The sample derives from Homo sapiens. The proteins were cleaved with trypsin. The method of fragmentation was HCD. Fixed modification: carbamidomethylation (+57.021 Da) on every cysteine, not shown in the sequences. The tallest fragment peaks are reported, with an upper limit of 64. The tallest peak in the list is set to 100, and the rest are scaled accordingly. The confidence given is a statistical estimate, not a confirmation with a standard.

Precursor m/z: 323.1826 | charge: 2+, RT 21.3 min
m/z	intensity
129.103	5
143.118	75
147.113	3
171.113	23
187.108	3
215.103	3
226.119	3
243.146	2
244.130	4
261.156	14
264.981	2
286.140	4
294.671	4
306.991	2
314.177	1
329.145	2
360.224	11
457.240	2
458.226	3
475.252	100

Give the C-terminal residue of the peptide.
Lysine (K)

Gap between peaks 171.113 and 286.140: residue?
The observed gap, 115.027, agrees with the residue mass of aspartate (D), 115.027.

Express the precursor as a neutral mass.
Computed: 644.351 Da. Method: (m/z − 1.00728) × 2.

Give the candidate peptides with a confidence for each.
1. GLDVNK (secure, 99%)

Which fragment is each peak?
mz,ion
129.103,y1-H2O
143.118,a2
147.113,y1
171.113,b2
187.108,DV-CO internal
215.103,DV internal
243.146,y2-H2O
244.130,y2-NH3
261.156,y2
286.140,b3
294.671,y5++
314.177,precursor-H2O++
329.145,DVN internal
360.224,y3
457.240,y4-H2O
458.226,y4-NH3
475.252,y4

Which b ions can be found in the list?
b2 and b3.